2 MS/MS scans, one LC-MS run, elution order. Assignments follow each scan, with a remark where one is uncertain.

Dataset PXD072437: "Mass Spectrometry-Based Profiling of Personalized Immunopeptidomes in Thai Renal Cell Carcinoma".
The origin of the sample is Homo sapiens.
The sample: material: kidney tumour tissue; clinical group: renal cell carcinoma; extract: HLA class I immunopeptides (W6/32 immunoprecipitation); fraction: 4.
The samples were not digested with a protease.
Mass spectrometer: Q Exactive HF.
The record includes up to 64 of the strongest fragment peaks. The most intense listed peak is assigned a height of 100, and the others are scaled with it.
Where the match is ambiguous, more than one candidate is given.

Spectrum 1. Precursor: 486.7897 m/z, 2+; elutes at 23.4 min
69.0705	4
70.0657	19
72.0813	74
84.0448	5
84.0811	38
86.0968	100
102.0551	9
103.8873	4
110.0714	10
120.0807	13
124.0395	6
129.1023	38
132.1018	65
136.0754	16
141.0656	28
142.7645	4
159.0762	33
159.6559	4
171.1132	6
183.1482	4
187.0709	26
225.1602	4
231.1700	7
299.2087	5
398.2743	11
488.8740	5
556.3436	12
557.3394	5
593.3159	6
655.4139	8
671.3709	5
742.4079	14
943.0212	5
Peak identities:
ion	m/z
y1 +I	132.1018
y2 +V	231.1700
b6	671.3709
b7 +A	742.4079
b2-NH3	225.1602
internal-AV	171.1132
internal-KAV	299.2087
Imm-V	72.0813
Imm-E-H2O	84.0448
Imm-K-NH3	84.0811
Imm-L/I	86.0968
Imm-E	102.0551
Match: KIEDGKAVI
Assignment confidence: 0.45
Close rivals: KEAVKDAVL - 0.25; KLDGEKAVL - 0.05

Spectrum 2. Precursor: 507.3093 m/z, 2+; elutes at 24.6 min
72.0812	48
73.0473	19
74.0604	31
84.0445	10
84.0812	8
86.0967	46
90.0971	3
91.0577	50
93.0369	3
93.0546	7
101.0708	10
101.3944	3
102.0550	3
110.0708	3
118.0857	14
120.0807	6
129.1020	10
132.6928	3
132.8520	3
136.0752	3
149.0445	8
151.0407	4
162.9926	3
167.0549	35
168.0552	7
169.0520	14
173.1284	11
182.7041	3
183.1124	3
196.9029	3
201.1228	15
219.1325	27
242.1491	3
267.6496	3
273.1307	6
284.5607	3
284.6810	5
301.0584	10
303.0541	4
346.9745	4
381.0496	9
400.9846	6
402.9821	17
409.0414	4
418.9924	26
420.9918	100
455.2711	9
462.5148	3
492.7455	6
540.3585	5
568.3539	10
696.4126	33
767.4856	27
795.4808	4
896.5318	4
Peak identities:
ion	m/z
y1 +V	118.0857
y2 +T	219.1325
b4	455.2711
b5 +L	568.3539
b5++	284.6810
b6 +Q	696.4126
b7 +V	795.4808
b8 +T	896.5318
y2-H2O	201.1228
a5	540.3585
a7	767.4856
Imm-V	72.0812
Imm-T	74.0604
Imm-Q-NH3	84.0445
Imm-L/I	86.0967
Imm-Q	101.0708
Match: GRLQLQVTV
Assignment confidence: 0.85